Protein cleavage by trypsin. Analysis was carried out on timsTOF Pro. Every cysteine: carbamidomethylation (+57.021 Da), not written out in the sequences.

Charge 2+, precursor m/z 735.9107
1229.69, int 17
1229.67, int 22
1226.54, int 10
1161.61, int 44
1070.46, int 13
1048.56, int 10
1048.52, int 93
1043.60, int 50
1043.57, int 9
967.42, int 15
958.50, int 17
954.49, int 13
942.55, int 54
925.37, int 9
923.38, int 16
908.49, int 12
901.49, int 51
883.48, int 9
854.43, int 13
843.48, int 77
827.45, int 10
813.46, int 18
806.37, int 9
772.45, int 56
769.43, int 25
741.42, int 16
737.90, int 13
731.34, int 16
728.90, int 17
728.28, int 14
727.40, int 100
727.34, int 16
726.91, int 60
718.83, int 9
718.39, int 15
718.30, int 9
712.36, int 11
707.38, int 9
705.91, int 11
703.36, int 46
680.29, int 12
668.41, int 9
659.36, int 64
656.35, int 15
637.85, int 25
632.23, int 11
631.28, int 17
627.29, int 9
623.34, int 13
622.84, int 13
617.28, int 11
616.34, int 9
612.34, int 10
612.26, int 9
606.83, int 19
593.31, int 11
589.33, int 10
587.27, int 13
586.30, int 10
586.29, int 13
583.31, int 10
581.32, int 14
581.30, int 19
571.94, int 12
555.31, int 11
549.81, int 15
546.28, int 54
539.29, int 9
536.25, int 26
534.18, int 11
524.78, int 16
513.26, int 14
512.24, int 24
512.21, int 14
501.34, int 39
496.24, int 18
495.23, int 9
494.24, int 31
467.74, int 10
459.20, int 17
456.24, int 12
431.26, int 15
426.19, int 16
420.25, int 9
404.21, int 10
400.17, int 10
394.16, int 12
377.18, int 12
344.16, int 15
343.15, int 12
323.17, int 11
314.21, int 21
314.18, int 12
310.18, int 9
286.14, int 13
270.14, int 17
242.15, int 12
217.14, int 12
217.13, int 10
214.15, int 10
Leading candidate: QIWTVNEVLIQK (toss-up, 50%)
Fragment ions: 727.40: prec-NH3++, 843.48: y7, 726.91: prec-H2O++, 942.55: y8, 1043.60: y9, 501.34: y4, 512.24: b4-NH3, 606.83: y10-NH3++, 1229.69: y10, 242.15: b2, 456.24: int. NEVL, 214.15: a2